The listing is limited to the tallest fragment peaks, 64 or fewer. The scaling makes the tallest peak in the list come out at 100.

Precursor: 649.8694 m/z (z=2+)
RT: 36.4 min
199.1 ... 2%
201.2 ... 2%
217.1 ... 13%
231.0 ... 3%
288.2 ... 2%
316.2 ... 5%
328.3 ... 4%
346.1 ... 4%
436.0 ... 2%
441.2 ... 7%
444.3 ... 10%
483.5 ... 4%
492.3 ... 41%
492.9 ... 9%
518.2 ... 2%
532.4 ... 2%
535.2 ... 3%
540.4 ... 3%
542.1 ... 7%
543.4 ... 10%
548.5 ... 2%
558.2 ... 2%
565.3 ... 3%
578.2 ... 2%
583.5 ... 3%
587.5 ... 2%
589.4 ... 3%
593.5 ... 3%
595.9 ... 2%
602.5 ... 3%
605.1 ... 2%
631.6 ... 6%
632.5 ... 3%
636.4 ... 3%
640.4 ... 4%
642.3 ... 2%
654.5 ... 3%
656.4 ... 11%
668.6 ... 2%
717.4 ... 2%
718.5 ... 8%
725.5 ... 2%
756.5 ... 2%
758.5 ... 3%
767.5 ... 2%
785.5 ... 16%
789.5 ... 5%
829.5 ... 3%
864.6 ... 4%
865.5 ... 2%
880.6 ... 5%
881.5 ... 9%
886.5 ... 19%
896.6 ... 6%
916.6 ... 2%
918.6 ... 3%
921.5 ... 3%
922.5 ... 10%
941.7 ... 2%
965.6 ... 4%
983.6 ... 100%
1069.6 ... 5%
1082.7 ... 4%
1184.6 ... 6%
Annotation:
mz,ion
199.1,b2-H2O
217.1,b2
316.2,b3
444.3,y4
492.3,y9++
543.4,y5
656.4,y6
756.5,b7
767.5,y7-H2O
785.5,y7
886.5,y8
965.6,y9-H2O
983.6,y9
1082.7,y10
Call: TDVPTELVGVLR
Confidence: high, 99%
Modifications: none
Molecular formula: C57H99N15O19
Mass error: +0.1 ppm
Share of listed intensity explained: 56%
Bond coverage: 7 of 11
Residues whose order the peaks leave open: T1-D2, G9-R12

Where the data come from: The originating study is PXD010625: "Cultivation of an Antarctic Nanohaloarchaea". The digestion used trypsin. The peptides were measured on Orbitrap Fusion Lumos. Fragment m/z values are accurate only to about 0.5.